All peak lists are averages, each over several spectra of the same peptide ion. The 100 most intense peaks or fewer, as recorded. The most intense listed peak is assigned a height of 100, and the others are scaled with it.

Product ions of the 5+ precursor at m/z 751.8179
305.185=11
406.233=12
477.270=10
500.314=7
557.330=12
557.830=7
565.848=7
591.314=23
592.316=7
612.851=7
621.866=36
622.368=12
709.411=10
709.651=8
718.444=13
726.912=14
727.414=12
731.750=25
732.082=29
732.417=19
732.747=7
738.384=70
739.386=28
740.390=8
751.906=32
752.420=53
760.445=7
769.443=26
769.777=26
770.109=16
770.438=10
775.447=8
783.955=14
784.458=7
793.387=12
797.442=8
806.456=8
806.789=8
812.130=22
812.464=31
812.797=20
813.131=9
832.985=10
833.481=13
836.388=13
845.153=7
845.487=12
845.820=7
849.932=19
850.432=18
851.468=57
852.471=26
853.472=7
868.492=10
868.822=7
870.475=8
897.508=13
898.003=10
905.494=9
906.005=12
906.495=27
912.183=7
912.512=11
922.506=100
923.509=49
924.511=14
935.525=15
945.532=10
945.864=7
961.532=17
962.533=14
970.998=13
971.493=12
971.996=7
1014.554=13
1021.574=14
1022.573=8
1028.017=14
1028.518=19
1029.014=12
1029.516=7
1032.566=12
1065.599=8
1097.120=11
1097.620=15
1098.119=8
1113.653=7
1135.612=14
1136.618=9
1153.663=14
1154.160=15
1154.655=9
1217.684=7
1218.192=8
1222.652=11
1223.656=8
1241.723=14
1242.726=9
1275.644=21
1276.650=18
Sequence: KHQKPVPALNQPGGIVEKEAAIQVSNVAIFNATTGK (prob. 99%)
Modified residues: none | Formula: C167H276N48O50 | Calculated mass: 3754.0530 Da
Explained peaks: 305.185 = y3 | 406.233 = y4 | 477.270 = y5 | 500.314 = b9++ | 557.330 = b10++ | 557.830 = b10++ M+1 | 591.314 = y6 | 592.316 = y6 M+1 | 612.851 = b11-NH3++ | 718.444 = b6 | 726.912 = b14++ | 727.414 = b14++ M+1 | 731.750 = b21+++ | 732.082 = b21+++ M+1 | 732.417 = b21+++ M+2 | 732.747 = b21+++ M+3 | 738.384 = y7 | 739.386 = y7 M+1 | 740.390 = y7 M+2 | 769.443 = b22+++ | 769.777 = b22+++ M+1 | 770.109 = b22+++ M+2 | 770.438 = b22+++ M+3 | 812.130 = b23+++ | 812.464 = b23+++ M+1 | 812.797 = b23+++ M+2 | 813.131 = b23+++ M+3 | 832.985 = b16++ | 833.481 = b16++ M+1 | 845.153 = b24+++ | 845.487 = b24+++ M+1 | 845.820 = b24+++ M+2 | 851.468 = y8 | 852.471 = y8 M+1 | 853.472 = y8 M+2 | 897.508 = b17++ | 898.003 = b17++ M+1 | 912.183 = b26+++ | 912.512 = b26+++ M+1 | 922.506 = y9 | 923.509 = y9 M+1 | 924.511 = y9 M+2 | 1021.574 = y10 | 1022.573 = y10 M+1 | 1097.120 = b21++ | 1097.620 = b21++ M+1 | 1098.119 = b21++ M+2 | 1113.653 = b10 | 1135.612 = y11 | 1136.618 = y11 M+1 | 1153.663 = b22++ | 1154.160 = b22++ M+1 | 1154.655 = b22++ M+2 | 1217.684 = b23++ | 1218.192 = b23++ M+1 | 1222.652 = y12 | 1223.656 = y12 M+1 | 1241.723 = b11 | 1242.726 = b11 M+1

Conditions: The analysed material came from Escherichia coli. Spectra were acquired by HCD fragmentation.